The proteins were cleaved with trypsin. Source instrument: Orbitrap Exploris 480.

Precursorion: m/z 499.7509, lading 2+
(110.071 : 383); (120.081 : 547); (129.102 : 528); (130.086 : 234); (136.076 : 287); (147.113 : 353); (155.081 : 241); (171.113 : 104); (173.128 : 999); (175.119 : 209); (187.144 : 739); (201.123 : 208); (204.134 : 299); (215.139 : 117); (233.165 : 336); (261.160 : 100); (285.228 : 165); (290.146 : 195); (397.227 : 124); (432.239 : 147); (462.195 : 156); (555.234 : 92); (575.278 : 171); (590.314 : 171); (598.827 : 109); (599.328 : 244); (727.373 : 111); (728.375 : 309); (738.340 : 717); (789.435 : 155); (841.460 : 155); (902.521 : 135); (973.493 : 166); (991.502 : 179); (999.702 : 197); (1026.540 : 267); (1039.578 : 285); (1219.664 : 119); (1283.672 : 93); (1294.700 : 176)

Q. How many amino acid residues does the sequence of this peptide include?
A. 8 amino acid residues.

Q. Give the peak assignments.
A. 175.119 y1 +R; 290.146 y2 +D; 462.195 y4 +GD; 575.278 y5 +I; 738.340 y6 +Y; 261.160 b2 +FI; 233.165 a2; 120.081 Imm-F; 136.076 Imm-Y

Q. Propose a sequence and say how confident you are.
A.
* FIYIGDDR (98%)
Another precursor seems to contribute: TIPM[Oxidation]HLIEEASIK, charge 3, m/z 499.94; its peaks: 147.113 y1; 215.139 b2; 789.435 y7; 902.521 y8; 1039.578 y9; 1283.672 y11